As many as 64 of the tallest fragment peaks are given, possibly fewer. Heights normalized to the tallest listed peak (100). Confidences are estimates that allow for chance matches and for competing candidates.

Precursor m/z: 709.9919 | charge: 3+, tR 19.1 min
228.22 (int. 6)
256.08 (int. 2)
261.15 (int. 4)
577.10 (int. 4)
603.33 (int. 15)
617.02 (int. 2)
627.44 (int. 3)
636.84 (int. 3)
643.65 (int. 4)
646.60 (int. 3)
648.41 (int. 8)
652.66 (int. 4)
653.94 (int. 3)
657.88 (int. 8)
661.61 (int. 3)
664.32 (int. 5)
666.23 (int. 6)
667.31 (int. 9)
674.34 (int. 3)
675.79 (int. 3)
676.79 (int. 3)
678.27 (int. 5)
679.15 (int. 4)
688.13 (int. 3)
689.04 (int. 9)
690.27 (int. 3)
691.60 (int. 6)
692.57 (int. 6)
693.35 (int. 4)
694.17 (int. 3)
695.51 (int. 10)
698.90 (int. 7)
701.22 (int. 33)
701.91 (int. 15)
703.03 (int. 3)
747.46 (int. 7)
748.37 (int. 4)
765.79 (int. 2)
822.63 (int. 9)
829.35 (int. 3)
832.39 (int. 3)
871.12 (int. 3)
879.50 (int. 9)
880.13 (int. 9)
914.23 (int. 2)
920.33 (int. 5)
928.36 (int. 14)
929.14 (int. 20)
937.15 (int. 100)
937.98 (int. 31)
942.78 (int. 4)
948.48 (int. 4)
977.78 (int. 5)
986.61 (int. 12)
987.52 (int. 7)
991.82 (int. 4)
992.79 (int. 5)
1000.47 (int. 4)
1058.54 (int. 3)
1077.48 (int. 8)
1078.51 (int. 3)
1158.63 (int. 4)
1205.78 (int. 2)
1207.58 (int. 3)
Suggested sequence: (cam)-VVDNNQGGGTHYYPNNHGK
How sure: 0.85
Competing matches: none in contention
PTMs: carbamidomethylation on the N-terminus
Calculated mass: 2126.9518 Da
Explained intensity: 38%
Measured neutral mass: 2126.954 Da
Residues whose order the peaks leave open: N5-Q6, G7-Y12, P14-K19
Peak identities:
256.08 → b2
666.23 → y6
701.22 → y13++
822.63 → y15++
829.35 → y7
879.50 → y16++
928.36 → y17-NH3++ or y17-H2O++
937.15 → y17++
986.61 → y18++

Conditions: This one is from Staphylococcus aureus subsp. aureus str. Newman. Sample details: strain: Newman; material: cells; medium: chemically defined medium without methionine; treatment: methionine addition after methionine deprivation; dose: 10 mM methionine; time: 60 min after methionine addition; method: Orbitrap Elite, label-free. For digestion, trypsin was used. Fragmentation | CID. The fragment scans are low resolution (about ±0.5 m/z).